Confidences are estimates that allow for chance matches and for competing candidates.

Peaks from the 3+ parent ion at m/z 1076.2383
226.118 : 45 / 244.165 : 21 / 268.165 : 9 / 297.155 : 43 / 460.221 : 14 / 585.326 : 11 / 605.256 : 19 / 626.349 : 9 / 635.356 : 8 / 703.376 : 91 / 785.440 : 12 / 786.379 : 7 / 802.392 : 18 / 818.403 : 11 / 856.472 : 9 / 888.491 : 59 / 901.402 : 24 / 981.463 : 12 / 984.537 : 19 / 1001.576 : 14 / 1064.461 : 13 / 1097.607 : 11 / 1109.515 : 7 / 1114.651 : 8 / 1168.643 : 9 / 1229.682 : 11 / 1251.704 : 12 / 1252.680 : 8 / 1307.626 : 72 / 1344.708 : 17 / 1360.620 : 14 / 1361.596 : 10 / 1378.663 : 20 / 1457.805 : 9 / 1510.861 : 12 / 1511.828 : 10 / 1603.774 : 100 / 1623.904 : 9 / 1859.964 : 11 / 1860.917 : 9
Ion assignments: y(2) +PK 244.17 | y(6) 703.38 | y(7) +D 818.40 | y(8) +Y 981.46 | y(9) +Q 1109.52 | y(11) +PT 1307.63 | y(12) +A 1378.66 | y(14) +PQ 1603.77 | y(14)(2+) 802.39 | b(5) 585.33 | b(7) +SI 785.44 | b(8) +A 856.47 | b(9) +Q 984.54 | b(10) +L 1097.61 | b(11) +A 1168.64 | b(12)(2+) +T 635.36 | b(15) +LAG 1510.86 | b(12)-H2O 1251.70 | b(12)-NH3 1252.68 | b(12)-H2O(2+) 626.35 | int PQ 226.12 | int GIP 268.17 | int PQA 297.16 | int PYAQ 460.22 | int PTQYD 605.26
Proposed peptide: DLKDLSIAQLATLAGIPQAPTQYDPYAQPK
Est. probability: 0.99
PTMs: none
Elemental formula: C146H232N36O46
Precursor error: +0.3 ppm
Intensity explained: 73%
Cleavages seen: 16 of 29
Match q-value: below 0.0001
Protein match: Penicillin-binding protein PBP1A (pbp1a, A0AAX1K0V0)
Species: Streptococcus mutans

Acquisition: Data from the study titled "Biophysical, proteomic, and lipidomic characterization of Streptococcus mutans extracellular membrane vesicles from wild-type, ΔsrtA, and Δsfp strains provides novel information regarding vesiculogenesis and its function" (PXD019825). The specimen is from Streptococcus mutans serotype C. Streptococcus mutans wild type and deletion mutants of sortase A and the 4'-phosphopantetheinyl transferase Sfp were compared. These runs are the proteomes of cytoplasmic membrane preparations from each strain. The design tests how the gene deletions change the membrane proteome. Recorded for this sample: material: cytoplasmic membrane; medium: Terleckyj defined medium; genotype: sfp deletion. For digestion, trypsin was used. Acquired on Q Exactive HF.